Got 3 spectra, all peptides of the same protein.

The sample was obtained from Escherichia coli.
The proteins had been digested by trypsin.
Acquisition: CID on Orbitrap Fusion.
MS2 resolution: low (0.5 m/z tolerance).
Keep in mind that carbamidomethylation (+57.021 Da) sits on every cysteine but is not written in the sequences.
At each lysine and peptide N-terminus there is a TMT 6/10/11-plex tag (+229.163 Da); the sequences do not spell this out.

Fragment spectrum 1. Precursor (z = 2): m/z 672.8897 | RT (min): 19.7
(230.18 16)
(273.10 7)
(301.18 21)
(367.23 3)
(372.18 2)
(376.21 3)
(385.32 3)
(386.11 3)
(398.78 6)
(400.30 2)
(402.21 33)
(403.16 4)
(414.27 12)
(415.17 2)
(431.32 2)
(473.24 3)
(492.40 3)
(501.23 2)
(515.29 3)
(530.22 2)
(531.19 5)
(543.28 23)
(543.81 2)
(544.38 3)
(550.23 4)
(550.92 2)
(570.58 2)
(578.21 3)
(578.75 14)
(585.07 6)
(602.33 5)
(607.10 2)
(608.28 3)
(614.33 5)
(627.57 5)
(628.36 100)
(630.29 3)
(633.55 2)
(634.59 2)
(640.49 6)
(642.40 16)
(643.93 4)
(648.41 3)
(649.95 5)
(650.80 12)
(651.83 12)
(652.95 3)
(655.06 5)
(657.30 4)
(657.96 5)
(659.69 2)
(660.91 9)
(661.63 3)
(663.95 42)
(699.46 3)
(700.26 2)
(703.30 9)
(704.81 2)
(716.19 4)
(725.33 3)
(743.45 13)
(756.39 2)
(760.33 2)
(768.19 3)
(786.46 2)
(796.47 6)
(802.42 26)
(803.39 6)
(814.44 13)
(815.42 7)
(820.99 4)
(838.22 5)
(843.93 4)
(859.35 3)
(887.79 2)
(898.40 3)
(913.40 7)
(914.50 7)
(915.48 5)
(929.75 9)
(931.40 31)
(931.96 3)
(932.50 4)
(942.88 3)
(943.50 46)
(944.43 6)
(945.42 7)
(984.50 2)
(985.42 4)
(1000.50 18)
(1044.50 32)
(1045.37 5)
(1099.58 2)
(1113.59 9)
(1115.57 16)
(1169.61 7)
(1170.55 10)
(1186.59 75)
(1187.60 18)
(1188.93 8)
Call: AIEVTAEGIGR [confident, 99%]
Annotated peaks:
a1: 273.10
b1: 301.18
y4: 402.21
y4 iso1: 403.16
b2: 414.27
b2 iso1: 415.17
a3: 515.29
y5: 531.19
b3: 543.28
y6: 602.33
a4: 614.33
b4: 642.40
parent-18^2+: 663.95
y7: 703.30
b5-18: 725.33
b5: 743.45
a6: 786.46
b6-18: 796.47
y8: 802.42
y8 iso1: 803.39
b6: 814.44
b6 iso1: 815.42
y9-18: 913.40
y9: 931.40
b7: 943.50
b7 iso1: 944.43
b8: 1000.50
y10: 1044.50
y10 iso1: 1045.37
b9: 1113.59
b10: 1170.55

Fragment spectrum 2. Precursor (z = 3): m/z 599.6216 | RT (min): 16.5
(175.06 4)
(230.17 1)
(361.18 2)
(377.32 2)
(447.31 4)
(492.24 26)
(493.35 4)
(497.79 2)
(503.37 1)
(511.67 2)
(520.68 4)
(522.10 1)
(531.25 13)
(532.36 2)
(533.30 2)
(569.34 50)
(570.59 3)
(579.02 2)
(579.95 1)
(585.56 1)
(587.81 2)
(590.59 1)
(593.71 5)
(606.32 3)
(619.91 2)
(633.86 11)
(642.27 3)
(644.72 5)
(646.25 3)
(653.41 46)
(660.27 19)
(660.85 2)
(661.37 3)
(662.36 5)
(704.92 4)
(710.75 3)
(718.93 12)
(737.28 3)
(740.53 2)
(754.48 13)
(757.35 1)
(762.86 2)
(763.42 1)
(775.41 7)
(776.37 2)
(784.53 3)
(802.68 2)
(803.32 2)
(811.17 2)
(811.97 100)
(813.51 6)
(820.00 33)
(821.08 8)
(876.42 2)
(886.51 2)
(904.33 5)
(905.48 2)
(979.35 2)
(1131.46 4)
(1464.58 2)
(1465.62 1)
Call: FDNMREDEGLADR [confident, 99%]
Annotated peaks:
y1: 175.06
y3: 361.18
b5^2+: 447.31
b2: 492.24
b2 iso1: 493.35
b6^2+: 511.67
y5: 531.25
y5 iso1: 532.36
b7^2+: 569.34
parent-18^3+: 593.71
b3: 606.32
b8^2+: 633.86
y6-18: 642.27
y11^2+: 653.41
y6: 660.27
b9^2+: 662.36
y12^2+: 710.75
b10^2+: 718.93
b4: 737.28
b11^2+: 754.48
y7: 775.41
y7 iso1: 776.37
b12^2+: 811.97
b5-17: 876.42
y8: 904.33
y8 iso1: 905.48

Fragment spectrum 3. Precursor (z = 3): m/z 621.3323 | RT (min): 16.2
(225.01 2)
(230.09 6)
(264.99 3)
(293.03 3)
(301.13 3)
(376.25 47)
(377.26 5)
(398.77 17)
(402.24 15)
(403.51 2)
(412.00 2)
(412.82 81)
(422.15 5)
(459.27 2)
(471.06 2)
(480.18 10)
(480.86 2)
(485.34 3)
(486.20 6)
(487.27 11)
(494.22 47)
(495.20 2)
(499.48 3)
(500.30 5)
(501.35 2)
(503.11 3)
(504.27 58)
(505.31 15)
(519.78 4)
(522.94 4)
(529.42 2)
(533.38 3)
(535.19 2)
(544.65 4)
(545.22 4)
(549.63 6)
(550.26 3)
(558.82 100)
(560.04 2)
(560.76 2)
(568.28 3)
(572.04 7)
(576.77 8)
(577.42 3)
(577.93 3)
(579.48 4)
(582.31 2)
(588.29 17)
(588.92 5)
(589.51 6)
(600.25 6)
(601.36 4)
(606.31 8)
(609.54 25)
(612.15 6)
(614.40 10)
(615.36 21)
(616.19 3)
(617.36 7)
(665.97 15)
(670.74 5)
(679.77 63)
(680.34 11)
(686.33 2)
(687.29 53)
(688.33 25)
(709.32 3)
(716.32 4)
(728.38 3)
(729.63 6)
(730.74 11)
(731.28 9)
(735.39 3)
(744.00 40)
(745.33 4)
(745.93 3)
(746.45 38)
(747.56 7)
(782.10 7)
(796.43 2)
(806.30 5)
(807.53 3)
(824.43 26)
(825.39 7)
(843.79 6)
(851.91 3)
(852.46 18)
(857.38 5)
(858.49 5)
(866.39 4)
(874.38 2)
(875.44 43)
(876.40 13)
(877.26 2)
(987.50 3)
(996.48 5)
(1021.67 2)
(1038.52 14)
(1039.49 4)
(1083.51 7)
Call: GDVADHYEELQK [confident, 99%]
Annotated peaks:
y1: 376.25
y1 iso1: 377.26
b2: 402.24
b6^2+: 412.82
y2-17: 487.27
b7^2+: 494.22
y2: 504.27
y2 iso1: 505.31
y6^2+: 519.78
b8^2+: 558.82
y7^2+: 588.29
b9-18^2+: 614.40
parent-18^3+: 615.36
y3: 617.36
b10^2+: 679.77
b5: 687.29
b5 iso1: 688.33
y4-18: 728.38
y10^2+: 730.74
b11^2+: 744.00
y4: 746.45
y4 iso1: 747.56
b6: 824.43
b6 iso1: 825.39
y5-17: 858.49
y5: 875.44
y5 iso1: 876.40
b7: 987.50
y6: 1038.52
y6 iso1: 1039.49

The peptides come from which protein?
Alkyl hydroperoxide reductase C (ahpC, P0AE10).

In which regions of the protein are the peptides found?
GDVADHYEELQK (52-63), FDNMREDEGLADR (108-120), AIEVTAEGIGR (133-143).

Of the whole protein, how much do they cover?
36 of the 187 residues, or 19%.